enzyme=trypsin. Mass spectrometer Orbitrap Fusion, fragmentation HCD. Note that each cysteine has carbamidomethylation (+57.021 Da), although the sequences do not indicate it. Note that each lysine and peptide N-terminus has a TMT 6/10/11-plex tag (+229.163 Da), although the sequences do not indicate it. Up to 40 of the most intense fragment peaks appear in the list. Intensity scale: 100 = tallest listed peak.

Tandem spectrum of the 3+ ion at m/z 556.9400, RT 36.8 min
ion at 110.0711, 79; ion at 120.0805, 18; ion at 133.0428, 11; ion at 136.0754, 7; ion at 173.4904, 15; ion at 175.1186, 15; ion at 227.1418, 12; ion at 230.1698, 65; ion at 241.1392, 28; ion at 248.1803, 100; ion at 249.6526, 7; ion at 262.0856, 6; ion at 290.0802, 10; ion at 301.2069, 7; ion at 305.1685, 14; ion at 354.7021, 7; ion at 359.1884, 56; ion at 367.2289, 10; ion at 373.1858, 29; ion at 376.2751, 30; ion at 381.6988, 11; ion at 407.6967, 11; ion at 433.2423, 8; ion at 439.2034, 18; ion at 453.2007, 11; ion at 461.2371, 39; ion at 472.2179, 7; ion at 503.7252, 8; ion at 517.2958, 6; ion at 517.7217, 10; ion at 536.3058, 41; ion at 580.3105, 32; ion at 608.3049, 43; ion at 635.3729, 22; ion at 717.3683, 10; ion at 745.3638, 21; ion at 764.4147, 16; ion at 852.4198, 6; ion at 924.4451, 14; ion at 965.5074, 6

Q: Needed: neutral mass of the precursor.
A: The expression (m/z − 1.00728) × 3 evaluates to 1667.798 Da.

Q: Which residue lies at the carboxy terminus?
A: K, that is, lysine.

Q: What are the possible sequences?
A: ACFHCEVCK
P(correct): 99%
Not ruled out: none

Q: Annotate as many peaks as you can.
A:
- 110.0711: immonium H
- 120.0805: immonium F
- 133.0428: immonium C(cam)
- 230.1698: whole tag
- 262.0856: int CE-CO
- 290.0802: int CE
- 301.2069: b1
- 373.1858: b4^2
- 376.2751: y1
- 433.2423: a2
- 453.2007: b5^2
- 461.2371: b2
- 517.7217: b6^2
- 536.3058: y2
- 580.3105: a3
- 608.3049: b3
- 635.3729: y3
- 717.3683: a4
- 745.3638: b4
- 764.4147: y4
- 924.4451: y5

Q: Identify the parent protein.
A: Nebulin-related-anchoring protein (NRAP, A0A8D1FTZ5), residues 29 to 37; it is shared, with other genes numbering 15.

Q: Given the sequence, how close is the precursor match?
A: The m/z should be 556.9402 in theory, so the error is -0.4 ppm.

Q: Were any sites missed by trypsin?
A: None present.